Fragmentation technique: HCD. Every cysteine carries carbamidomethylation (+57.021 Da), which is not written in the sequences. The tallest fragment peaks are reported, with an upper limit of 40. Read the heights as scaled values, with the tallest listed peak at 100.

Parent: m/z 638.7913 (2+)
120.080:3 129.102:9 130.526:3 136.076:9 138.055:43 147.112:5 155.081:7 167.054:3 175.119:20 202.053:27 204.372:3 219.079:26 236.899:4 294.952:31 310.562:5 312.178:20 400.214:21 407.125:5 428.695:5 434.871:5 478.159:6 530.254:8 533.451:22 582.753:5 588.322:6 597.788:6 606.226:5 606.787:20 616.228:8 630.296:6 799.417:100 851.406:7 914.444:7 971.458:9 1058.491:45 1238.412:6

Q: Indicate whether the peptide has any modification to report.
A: Yes, the following: oxidation on M2.

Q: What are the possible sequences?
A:
1. AM(ox)SGDPNYLHR (confidence 99%)

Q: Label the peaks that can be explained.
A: y1 (175.119), y2 (312.178), y4 (588.322), y6 (799.417), y6++ (400.214), y7 (914.444), y8 (971.458), y9 (1058.491), b2 (219.079), b5 (478.159), b2-CH4SO (155.081), precursor-CH4SO++ (606.787), internal M(ox)SGD (407.125), Imm-Y (136.076)

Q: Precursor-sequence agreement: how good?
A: The m/z calculates to 638.7906, so the error is +1.1 ppm.